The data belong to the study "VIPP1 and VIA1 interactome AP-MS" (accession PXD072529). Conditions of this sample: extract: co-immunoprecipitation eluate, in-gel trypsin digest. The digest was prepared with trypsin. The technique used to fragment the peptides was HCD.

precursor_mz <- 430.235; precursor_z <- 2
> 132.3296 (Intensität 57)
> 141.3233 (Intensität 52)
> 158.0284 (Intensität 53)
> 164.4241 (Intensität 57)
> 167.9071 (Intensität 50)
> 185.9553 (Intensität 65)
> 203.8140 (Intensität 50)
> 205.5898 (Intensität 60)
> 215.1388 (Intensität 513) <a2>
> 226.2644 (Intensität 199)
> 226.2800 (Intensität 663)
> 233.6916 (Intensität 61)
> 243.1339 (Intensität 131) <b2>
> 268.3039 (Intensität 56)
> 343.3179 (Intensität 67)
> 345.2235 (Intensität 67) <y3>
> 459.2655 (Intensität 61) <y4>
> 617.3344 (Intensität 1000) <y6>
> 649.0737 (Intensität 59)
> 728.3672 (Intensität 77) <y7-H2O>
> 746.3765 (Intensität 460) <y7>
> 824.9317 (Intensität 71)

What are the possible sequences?
LEGTNVAR [98%]

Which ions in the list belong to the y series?
y3, y4, y6 and y7.

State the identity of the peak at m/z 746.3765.
Identity of m/z 746.3765: y7 - the last 7 residues (EGTNVAR), charge 1+.